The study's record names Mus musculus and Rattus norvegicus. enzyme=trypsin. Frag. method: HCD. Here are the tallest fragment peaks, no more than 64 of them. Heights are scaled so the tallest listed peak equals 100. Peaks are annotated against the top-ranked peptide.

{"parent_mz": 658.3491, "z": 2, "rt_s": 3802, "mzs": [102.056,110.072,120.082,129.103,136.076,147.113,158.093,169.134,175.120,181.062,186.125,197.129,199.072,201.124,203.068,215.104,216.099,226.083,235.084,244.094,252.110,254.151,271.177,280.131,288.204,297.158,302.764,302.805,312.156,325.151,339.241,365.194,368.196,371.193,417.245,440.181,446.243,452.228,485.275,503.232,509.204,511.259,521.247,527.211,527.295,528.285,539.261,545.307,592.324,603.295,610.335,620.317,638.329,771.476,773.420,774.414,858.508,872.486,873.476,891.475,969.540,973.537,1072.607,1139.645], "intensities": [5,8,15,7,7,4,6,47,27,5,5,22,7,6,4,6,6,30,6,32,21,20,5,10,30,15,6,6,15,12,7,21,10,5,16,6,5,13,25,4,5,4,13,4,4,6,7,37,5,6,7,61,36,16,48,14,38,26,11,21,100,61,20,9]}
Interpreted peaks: {"973.537": "y(8)", "858.508": "y(7)", "545.307": "y(4)", "244.094": "b(2)", "288.204": "y(2)", "226.083": "b(2)-H2O", "175.120": "y(1)", "1072.607": "y(9)", "417.245": "y(3)", "771.476": "y(6)", "325.151": "b(3)-H2O", "528.285": "y(4)-NH3", "440.181": "b(4)-H2O", "216.099": "a(2)", "158.093": "y(1)-NH3", "102.056": "a(1)", "271.177": "y(2)-NH3", "371.193": "internal IQE", "527.295": "y(4)-H2O", "527.211": "b(5)-H2O"}
Rank 1: ENVDSLIQELR
How sure: firm
Modifications: none; Explained intensity: 34%; Backbone bonds with an ion: 8 of 10; Protein: Vacuolar protein sorting-associated protein 45 (Vps45, O08700); Position in protein: 77-87; Species: Rattus norvegicus